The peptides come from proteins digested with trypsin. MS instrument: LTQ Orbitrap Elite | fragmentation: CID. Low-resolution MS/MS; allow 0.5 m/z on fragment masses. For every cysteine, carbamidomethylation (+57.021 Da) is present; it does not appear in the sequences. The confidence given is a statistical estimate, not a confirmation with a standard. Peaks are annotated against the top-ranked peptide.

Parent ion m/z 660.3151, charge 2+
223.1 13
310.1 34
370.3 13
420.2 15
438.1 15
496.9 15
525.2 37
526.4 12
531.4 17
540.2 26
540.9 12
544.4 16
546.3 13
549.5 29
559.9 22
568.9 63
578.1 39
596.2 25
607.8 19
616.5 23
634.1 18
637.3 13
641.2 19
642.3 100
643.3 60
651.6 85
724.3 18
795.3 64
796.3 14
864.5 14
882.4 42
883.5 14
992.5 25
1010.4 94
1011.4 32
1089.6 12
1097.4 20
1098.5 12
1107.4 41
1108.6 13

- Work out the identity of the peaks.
  - 1010.4: b10
- 651.6: parent-H2O²⁺
- 795.3: b8
- 882.4: b9
- 1107.4: y11
- 525.2: y5
- 310.1: y3
- 1011.4: b10 M+1
- 549.5: b11²⁺
- 992.5: b10-H2O
- 596.2: y6
- 1097.4: b11
- 724.3: b7
- 438.1: y4
- 420.2: y4-H2O
- 796.3: b8 M+1
- 883.5: b9 M+1
- 864.5: b9-H2O
- 223.1: y2
- 1108.6: y11 M+1
- 1098.5: b11 M+1
- 526.4: y5 M+1

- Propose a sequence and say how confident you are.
  #1 IVATHSDASQSGF (0.99)

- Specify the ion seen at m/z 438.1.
  m/z 438.1 corresponds to y4, i.e. the last 4 residues (QSGF), charge 1+.

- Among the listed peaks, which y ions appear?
  y2, y3, y4, y5, y6 and y11.

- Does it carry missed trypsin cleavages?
  There are none.

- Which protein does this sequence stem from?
  Cystine transport system substrate-binding protein (HNR31_001543, A0A7V9Z645), residues 218 to 230.